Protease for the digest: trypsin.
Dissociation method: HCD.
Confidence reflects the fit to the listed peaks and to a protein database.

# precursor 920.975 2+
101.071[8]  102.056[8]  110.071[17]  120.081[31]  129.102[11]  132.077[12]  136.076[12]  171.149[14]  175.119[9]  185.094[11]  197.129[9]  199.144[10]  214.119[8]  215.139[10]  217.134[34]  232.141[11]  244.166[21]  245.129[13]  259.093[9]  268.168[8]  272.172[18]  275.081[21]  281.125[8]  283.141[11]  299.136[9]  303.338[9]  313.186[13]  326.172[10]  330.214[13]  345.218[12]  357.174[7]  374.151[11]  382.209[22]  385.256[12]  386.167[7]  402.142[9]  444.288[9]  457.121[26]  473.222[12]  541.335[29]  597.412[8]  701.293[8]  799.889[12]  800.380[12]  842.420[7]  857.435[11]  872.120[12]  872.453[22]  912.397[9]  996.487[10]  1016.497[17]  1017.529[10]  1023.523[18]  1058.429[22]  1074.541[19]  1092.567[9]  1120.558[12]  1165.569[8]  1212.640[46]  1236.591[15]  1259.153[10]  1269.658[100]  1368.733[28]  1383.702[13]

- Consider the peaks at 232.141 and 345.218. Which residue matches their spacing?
  The gap is 113.077, which matches leucine or isoleucine (L/I), residue mass 113.084.

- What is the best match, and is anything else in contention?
  VVNC[Carbamidomethyl]VGPVQEWEVLGR
Est. probability: 0.99

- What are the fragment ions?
  imm. Q 101.071 | imm. E 102.056 | a2 171.149 | y1 175.119 | b2 199.144 | y2 232.141 | b3 313.186 | y3 345.218 | internal VQE 357.174 | internal VNC[Carbamidomethyl] 374.151 | internal GPVQ 382.209 | y4 444.288 | b4 473.222 | y8 1016.497 | y10 1212.640 | y11 1269.658 | y12 1368.733